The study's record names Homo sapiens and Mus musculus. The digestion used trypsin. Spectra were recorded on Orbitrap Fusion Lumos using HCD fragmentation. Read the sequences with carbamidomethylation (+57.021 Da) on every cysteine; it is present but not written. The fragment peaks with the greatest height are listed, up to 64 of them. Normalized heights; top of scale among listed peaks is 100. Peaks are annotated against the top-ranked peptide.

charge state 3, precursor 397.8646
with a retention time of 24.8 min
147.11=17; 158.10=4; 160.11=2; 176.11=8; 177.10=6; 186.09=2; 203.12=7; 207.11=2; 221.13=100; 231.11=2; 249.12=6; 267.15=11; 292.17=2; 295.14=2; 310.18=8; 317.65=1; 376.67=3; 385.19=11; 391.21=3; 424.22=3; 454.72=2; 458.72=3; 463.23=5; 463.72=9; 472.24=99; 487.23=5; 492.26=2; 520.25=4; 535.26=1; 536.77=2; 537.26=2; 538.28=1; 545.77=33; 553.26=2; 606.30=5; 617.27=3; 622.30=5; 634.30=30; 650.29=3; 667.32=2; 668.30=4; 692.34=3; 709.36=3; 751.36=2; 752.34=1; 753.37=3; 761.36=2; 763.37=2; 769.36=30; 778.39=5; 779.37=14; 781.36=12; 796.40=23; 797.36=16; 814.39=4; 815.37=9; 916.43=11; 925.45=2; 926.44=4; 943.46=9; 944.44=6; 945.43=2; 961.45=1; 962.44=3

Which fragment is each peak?
147.11 → y1
310.18 → y2
424.22 → y3
553.26 → y4
709.36 → y5
796.40 → y6
943.46 → y7
472.24 → y7 2+
545.77 → y8 2+
249.12 → b2
292.17 → y2-H2O
535.26 → y4-H2O
692.34 → y5-NH3
778.39 → y6-H2O
779.37 → y6-NH3
925.45 → y7-H2O
926.44 → y7-NH3
463.23 → y7-H2O 2+
463.72 → y7-NH3 2+
536.77 → y8-H2O 2+
231.11 → b2-H2O
622.30 → b5-NH3
221.13 → a2
267.15 → internal FF-CO
295.14 → internal FF
391.21 → internal FSR
487.23 → internal SREN
520.25 → internal FSRE
538.28 → internal FFSR
537.26 → y8-H2O 2+ 13C

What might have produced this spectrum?
TFFSRENYK
Confidence: 99%